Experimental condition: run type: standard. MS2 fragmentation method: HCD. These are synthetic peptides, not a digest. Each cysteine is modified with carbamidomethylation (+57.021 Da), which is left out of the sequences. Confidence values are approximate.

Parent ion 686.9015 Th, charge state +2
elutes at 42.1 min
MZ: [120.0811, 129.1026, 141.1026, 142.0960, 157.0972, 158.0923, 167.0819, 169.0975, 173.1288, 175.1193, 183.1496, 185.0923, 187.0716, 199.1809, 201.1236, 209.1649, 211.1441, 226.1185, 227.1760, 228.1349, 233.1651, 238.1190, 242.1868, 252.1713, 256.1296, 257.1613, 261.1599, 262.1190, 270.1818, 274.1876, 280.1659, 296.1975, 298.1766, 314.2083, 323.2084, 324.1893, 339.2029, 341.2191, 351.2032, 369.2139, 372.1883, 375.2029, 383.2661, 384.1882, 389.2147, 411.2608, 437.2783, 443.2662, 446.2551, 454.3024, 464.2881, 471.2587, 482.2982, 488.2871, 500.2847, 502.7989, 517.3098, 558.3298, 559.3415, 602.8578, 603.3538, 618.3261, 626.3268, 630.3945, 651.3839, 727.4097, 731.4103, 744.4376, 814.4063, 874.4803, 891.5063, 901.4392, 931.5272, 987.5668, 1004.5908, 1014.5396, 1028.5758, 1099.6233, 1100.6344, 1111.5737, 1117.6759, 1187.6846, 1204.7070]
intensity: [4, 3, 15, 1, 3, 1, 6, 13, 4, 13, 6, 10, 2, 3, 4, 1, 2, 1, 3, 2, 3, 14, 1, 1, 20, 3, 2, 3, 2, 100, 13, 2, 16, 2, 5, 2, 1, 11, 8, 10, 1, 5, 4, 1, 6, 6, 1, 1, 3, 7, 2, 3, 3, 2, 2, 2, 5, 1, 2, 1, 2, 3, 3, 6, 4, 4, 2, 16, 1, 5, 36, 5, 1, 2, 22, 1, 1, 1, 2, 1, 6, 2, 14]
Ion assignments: 120.0811 (immonium F) | 141.1026 (a2) | 157.0972 (internal-PS-CO) | 158.0923 (y1-NH3) | 167.0819 (internal-PS-H2O) | 169.0975 (b2) | 173.1288 (internal-SL-CO) | 175.1193 (y1) | 185.0923 (internal-PS) | 199.1809 (internal-LL-CO) | 201.1236 (internal-SL) | 227.1760 (internal-LL) | 228.1349 (a3) | 233.1651 (internal-LF-CO) | 238.1190 (b3-H2O) | 242.1868 (internal-LK) | 256.1296 (b3) | 257.1613 (y2-NH3) | 261.1599 (internal-LF) | 262.1190 (internal-FN) | 274.1876 (y2) | 280.1659 (internal-PSL-H2O) | 296.1975 (internal-SLL-H2O) | 298.1766 (internal-PSL) | 314.2083 (internal-SLL) | 341.2191 (a4) | 351.2032 (b4-H2O) | 369.2139 (b4) | 372.1883 (y3-NH3) | 375.2029 (internal-LFN) | 389.2147 (y3) | 411.2608 (internal-PSLL) | 446.2551 (y7 2+) | 454.3024 (a5) | 464.2881 (b5-H2O) | 471.2587 (internal-NLKD) | 482.2982 (b5) | 488.2871 (internal-LLFN) | 500.2847 (y4-NH3) | 502.7989 (y8 2+) | 517.3098 (y4) | 558.3298 (internal-PSLLF) | 559.3415 (y9 2+) | 602.8578 (y10 2+) | 630.3945 (y5) | 651.3839 (y11 2+) | 727.4097 (y6-NH3) | 744.4376 (y6) | 874.4803 (y7-NH3) | 891.5063 (y7) | 987.5668 (y8-NH3) | 1004.5908 (y8) | 1099.6233 (b10) | 1100.6344 (b10 isotope) | 1117.6759 (y9) | 1187.6846 (y10-NH3) | 1204.7070 (y10)
Putative IDs:
#1 APSLLFNLKDVR: secure, 99%
Modifications: none
Monoisotopic mass: 1371.7874 Da
Intensity explained: 89%
Observed mass: 1371.788 Da